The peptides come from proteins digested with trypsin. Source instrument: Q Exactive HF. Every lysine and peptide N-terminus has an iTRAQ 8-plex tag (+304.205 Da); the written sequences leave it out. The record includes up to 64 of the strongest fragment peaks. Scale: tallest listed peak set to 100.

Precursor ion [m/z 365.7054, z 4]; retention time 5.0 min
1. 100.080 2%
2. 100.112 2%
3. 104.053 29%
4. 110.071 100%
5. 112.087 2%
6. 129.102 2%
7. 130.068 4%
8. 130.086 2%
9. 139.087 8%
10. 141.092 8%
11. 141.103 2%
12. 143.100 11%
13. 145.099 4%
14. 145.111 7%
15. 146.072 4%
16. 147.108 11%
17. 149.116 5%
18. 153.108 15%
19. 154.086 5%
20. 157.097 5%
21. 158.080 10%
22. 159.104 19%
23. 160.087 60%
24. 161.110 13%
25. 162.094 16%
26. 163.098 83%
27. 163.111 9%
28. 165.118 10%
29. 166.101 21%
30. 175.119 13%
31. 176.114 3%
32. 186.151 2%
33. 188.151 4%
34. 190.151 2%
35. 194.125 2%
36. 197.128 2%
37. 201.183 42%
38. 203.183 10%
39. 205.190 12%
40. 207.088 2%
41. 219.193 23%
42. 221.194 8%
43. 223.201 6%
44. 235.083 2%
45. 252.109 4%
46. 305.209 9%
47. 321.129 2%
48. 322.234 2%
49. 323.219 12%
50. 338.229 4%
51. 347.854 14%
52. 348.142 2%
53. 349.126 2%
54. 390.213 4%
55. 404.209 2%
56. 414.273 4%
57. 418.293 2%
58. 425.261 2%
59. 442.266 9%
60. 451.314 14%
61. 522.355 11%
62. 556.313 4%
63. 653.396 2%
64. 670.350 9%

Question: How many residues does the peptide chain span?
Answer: 7 residues in total.

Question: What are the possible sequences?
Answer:
- HNNHMAK | 0.99

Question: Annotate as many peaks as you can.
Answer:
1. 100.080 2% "?"
2. 100.112 2% "?"
3. 104.053 29% "M immonium"
4. 110.071 100% "H immonium"
5. 112.087 2% "?"
6. 129.102 2% "?"
7. 130.068 4% "?"
8. 130.086 2% "?"
9. 139.087 8% "?"
10. 141.092 8% "?"
11. 141.103 2% "?"
12. 143.100 11% "?"
13. 145.099 4% "?"
14. 145.111 7% "?"
15. 146.072 4% "?"
16. 147.108 11% "?"
17. 149.116 5% "?"
18. 153.108 15% "?"
19. 154.086 5% "?"
20. 157.097 5% "?"
21. 158.080 10% "?"
22. 159.104 19% "?"
23. 160.087 60% "?"
24. 161.110 13% "?"
25. 162.094 16% "?"
26. 163.098 83% "?"
27. 163.111 9% "?"
28. 165.118 10% "?"
29. 166.101 21% "?"
30. 175.119 13% "?"
31. 176.114 3% "?"
32. 186.151 2% "?"
33. 188.151 4% "?"
34. 190.151 2% "?"
35. 194.125 2% "?"
36. 197.128 2% "?"
37. 201.183 42% "?"
38. 203.183 10% "?"
39. 205.190 12% "?"
40. 207.088 2% "?"
41. 219.193 23% "?"
42. 221.194 8% "?"
43. 223.201 6% "?"
44. 235.083 2% "?"
45. 252.109 4% "?"
46. 305.209 9% "tag ion"
47. 321.129 2% "?"
48. 322.234 2% "?"
49. 323.219 12% "?"
50. 338.229 4% "?"
51. 347.854 14% "?"
52. 348.142 2% "?"
53. 349.126 2% "?"
54. 390.213 4% "?"
55. 404.209 2% "b4(2+)"
56. 414.273 4% "a1"
57. 418.293 2% "?"
58. 425.261 2% "?"
59. 442.266 9% "b1"
60. 451.314 14% "y1"
61. 522.355 11% "y2"
62. 556.313 4% "b2"
63. 653.396 2% "y3"
64. 670.350 9% "b3"